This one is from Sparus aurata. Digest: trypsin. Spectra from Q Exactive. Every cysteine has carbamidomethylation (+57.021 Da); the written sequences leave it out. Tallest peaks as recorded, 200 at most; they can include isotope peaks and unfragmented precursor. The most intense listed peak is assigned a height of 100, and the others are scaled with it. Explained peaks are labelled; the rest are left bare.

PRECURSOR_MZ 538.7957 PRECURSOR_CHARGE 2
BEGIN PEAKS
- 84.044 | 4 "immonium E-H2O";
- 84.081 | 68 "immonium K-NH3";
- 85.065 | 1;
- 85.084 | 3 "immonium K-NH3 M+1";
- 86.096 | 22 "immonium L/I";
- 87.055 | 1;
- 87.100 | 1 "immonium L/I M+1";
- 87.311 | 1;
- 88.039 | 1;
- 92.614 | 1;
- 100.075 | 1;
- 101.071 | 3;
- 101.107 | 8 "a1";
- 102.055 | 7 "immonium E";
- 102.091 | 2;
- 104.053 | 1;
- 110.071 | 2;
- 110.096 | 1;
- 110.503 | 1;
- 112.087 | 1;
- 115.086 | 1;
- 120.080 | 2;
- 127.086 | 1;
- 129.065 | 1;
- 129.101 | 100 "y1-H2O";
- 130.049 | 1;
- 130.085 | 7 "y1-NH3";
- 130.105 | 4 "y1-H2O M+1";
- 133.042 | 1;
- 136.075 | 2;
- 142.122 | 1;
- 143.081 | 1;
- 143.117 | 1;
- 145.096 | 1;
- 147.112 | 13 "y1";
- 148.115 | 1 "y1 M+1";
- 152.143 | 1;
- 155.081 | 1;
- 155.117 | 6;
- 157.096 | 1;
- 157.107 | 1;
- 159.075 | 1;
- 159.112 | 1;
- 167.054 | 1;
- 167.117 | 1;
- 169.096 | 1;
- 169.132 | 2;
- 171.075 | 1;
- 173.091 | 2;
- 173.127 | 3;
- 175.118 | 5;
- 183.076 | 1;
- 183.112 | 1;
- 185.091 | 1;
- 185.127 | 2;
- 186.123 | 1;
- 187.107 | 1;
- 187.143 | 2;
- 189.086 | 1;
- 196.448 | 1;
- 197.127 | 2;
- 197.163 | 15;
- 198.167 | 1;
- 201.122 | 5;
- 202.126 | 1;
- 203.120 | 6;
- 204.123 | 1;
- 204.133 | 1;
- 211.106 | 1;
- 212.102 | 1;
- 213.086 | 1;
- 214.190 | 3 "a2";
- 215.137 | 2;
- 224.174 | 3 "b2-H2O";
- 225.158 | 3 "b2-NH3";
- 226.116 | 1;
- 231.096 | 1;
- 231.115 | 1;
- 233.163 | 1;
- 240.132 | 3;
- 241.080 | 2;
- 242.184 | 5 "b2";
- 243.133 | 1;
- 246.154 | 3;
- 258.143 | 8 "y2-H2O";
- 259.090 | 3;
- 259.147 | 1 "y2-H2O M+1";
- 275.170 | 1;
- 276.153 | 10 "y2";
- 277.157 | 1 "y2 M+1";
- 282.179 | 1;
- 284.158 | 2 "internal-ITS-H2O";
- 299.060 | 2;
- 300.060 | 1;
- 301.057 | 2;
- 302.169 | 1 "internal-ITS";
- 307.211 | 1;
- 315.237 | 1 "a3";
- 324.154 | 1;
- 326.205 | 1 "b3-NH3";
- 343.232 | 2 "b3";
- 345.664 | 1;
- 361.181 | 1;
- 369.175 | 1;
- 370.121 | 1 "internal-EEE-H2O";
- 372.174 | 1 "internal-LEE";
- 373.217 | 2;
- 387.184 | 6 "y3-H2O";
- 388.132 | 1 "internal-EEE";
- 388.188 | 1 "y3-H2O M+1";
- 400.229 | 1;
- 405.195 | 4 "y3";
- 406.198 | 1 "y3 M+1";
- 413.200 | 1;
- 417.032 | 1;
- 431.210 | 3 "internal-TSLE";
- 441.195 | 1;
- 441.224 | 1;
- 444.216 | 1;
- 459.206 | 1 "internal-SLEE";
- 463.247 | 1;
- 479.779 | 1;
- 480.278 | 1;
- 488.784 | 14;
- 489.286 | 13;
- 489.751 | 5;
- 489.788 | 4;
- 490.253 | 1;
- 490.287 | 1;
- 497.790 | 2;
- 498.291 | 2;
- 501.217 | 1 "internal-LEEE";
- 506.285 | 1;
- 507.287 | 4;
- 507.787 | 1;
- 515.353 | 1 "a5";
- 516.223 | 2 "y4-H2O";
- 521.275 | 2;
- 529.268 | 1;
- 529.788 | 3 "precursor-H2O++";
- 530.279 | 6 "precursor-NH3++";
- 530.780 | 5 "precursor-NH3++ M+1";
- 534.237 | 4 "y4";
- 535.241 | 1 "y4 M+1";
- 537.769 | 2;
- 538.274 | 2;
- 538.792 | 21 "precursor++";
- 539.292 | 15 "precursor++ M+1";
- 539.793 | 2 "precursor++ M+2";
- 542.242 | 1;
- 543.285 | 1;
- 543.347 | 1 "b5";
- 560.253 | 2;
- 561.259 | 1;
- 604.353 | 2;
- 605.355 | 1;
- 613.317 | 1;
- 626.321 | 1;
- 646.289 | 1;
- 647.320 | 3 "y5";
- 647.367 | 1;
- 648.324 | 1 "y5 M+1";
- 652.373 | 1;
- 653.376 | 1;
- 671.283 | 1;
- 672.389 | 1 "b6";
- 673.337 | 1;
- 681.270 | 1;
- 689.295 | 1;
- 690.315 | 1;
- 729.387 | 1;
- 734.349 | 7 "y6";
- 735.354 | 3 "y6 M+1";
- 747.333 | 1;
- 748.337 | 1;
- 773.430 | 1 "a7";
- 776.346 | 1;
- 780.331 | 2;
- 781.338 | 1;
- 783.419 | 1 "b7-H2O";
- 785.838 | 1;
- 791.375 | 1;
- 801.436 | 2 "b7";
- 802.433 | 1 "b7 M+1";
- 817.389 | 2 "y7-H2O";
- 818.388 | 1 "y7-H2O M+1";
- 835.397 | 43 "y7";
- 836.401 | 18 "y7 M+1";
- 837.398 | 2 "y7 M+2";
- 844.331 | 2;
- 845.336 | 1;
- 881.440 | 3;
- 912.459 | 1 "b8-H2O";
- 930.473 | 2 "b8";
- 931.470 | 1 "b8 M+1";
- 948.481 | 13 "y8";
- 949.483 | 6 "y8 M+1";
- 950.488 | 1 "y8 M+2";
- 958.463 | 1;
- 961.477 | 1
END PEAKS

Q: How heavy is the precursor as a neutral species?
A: 1075.577 Da, i.e. (m/z − 1.00728) × 2.

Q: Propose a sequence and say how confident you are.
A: KITSLEEEK (high, 99%)

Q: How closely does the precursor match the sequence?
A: +0.7 ppm, based on a calculated m/z of 538.7953.

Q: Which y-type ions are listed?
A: y1, y2, y3, y4, y5, y6, y7 and y8.